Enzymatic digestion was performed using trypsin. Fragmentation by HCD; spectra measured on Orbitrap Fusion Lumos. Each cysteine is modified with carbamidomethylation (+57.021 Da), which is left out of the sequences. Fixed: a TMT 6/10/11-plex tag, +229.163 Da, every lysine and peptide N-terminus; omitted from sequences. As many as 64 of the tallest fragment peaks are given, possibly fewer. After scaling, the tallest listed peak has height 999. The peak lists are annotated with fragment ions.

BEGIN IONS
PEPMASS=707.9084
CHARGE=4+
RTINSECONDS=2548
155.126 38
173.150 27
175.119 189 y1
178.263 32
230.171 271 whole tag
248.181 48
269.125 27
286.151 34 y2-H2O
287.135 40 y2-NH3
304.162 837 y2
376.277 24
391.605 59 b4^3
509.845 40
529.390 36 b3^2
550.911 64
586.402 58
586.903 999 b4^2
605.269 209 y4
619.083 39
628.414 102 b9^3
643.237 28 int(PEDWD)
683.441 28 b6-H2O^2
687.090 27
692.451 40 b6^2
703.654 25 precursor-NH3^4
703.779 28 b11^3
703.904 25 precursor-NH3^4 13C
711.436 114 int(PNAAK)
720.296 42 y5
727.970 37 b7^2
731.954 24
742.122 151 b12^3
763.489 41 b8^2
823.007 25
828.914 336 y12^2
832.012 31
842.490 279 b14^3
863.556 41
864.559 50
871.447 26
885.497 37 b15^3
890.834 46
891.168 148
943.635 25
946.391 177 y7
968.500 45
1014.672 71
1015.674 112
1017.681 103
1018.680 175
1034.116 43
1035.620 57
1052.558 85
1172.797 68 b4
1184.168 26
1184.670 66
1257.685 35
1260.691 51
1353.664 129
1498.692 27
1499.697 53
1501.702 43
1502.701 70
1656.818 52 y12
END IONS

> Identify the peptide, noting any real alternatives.
KIKDPNAAKPEDWDER
Conf.: 99%
Alternative assignments: n/a

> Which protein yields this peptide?
Calreticulin (H671_3g9525, G3HCX8), residues 207 to 222.

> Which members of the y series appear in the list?
y1, y2, y4, y5, y7 and y12.

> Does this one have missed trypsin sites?
Total missed: 2 (after K1 and K3).